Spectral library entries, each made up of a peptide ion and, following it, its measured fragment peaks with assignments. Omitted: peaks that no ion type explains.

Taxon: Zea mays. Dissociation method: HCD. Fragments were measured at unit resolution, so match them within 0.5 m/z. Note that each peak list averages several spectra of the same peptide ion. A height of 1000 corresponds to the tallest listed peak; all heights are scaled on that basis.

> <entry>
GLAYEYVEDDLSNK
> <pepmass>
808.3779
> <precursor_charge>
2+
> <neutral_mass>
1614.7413
136.0[955] = imm Y
143.1[734] = a2
147.1[184] = y1
171.1[756] = b2
242.2[678] = b3
261.2[237] = y2
348.3[405] = y3
461.3[328] = y4
506.4[158] = a5
576.4[281] = y5
691.4[398] = y6
692.5[173] = y6 isotope
820.5[733] = y7
821.4[196] = y7 isotope
919.5[687] = y8
920.5[216] = y8 isotope
1082.6[1000] = y9
1083.6[369] = y9 isotope
1211.6[651] = y10
1212.6[348] = y10 isotope
1374.7[204] = y11
1375.7[184] = y11 isotope
1445.7[156] = y12
Assignment confidence: 99%

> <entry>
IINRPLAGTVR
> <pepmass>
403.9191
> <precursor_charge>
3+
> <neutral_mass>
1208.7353
157.2[79] = y1-H2O
175.3[461] = y1
199.3[415] = a2
257.2[90] = y2-NH3
274.2[69] = y2
357.3[113] = y7^2+
432.3[154] = y4
435.3[82] = y8^2+
492.3[1000] = y9^2+
503.3[251] = y5
504.3[75] = y5 isotope
548.8[960] = y10^2+
616.4[103] = y6
696.4[63] = y7-NH3
713.4[711] = y7
714.4[304] = y7 isotope
Assignment confidence: 99%

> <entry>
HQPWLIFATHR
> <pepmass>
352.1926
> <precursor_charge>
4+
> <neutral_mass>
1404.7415
133.6[161] = b2^2+
158.2[110] = y1-NH3
159.2[1000] = imm W
175.2[497] = y1
198.2[78] = y3-H2O^2+
248.2[128] = b2-H2O
249.1[364] = y6^3+ or b2-NH3
266.2[543] = b2
295.2[127] = y2-NH3
312.2[131] = y2
413.3[344] = y3
484.3[662] = y4
485.3[148] = y4 isotope
614.4[86] = y5-NH3
631.4[778] = y5
632.4[216] = y5 isotope
Assignment confidence: 99%

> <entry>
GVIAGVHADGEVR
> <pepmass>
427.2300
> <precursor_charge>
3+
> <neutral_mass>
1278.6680
157.1[399] = b2
175.2[436] = y1
242.2[240] = a3
257.3[121] = y2-NH3
274.2[651] = y2
392.3[963] = y7^2+
408.3[112] = y12^3+
460.4[623] = y4
461.4[125] = y4 isotope
470.5[185] = y9^2+
505.8[348] = y10^2+
562.5[129] = y11^2+
575.4[441] = y5
576.4[100] = y5 isotope
646.4[1000] = y6
647.4[187] = y6 isotope
783.5[540] = y7
784.5[131] = y7 isotope
939.6[114] = y9
Assignment confidence: 99%